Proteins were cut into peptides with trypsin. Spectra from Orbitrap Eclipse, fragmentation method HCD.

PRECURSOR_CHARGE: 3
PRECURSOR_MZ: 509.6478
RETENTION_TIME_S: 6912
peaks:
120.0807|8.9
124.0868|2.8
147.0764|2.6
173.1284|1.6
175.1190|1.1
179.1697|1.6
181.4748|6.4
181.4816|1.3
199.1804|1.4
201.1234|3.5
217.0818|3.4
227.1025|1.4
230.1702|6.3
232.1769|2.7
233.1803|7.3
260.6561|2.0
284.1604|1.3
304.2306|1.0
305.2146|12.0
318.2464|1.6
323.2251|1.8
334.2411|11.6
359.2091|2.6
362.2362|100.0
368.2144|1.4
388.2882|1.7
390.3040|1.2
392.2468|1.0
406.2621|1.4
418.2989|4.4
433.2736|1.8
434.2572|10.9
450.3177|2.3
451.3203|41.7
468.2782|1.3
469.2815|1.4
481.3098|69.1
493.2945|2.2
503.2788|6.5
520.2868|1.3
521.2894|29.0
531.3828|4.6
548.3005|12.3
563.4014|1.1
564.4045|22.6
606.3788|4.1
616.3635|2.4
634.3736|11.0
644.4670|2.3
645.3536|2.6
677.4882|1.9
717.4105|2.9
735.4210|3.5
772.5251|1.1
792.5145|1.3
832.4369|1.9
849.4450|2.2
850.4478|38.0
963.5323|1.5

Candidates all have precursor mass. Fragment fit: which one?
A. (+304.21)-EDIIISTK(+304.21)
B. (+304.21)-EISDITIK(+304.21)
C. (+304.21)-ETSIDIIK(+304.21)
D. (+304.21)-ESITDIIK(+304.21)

Option D. Matched b and y ions per candidate: 2 for A, 5 for B, 8 for C and 10 for D.

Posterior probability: 99%
Annotated peaks: 451.3203 = y1 | 564.4045 = y2 | 677.4882 = y3 | 792.5145 = y4 | 434.2572 = b1 | 521.2894 = b2 | 634.3736 = b3 | 735.4210 = b4 | 850.4478 = b5 | 963.5323 = b6 | 503.2788 = b2-H2O | 616.3635 = b3-H2O | 717.4105 = b4-H2O | 832.4369 = b5-H2O | 406.2621 = a1 | 493.2945 = a2 | 606.3788 = a3 | 305.2146 = tag ion